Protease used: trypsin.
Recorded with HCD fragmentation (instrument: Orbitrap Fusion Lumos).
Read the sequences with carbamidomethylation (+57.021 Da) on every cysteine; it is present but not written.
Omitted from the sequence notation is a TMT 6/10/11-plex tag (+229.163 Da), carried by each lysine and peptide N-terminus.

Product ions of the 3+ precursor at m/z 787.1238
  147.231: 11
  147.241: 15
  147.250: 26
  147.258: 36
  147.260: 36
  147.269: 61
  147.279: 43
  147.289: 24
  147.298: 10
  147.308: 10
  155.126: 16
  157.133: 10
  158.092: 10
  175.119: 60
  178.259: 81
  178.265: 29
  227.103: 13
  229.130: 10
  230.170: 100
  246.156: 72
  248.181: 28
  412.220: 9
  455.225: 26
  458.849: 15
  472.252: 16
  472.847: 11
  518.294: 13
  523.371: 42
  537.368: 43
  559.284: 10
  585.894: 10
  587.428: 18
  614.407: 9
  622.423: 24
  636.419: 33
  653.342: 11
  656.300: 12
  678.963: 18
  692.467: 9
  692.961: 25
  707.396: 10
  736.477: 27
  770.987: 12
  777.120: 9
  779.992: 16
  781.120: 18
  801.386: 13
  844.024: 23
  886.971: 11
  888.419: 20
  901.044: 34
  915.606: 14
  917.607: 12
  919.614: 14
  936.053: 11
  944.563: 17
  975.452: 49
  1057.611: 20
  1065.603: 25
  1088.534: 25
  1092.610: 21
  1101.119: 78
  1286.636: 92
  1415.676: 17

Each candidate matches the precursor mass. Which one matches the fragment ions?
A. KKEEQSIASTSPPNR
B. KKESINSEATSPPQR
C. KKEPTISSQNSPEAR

The answer is C. Count of matched b and y ions: 7 for A, 7 for B and 23 for C.

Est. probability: 99%
Fragment ions: {"y1": 175.119, "y2": 246.156, "y4": 472.252, "y5": 559.284, "y7": 801.386, "y8": 888.419, "y9": 975.452, "y10": 1088.534, "y12": 1286.636, "y13": 1415.676, "y14++": 886.971, "b1": 587.428, "b2++": 472.847, "b3++": 537.368, "b4++": 585.894, "b5++": 636.419, "b6++": 692.961, "b7++": 736.477, "b8++": 779.992, "b9++": 844.024, "b10++": 901.044, "b11++": 944.563, "b13++": 1057.611, "y1-NH3": 158.092, "y2-NH3": 229.130, "y4-NH3": 455.225, "y6-NH3": 656.300, "b8-H2O++": 770.987, "b11-NH3++": 936.053, "prec-H2O+++": 781.120, "internal EP": 227.103, "whole tag": 230.170}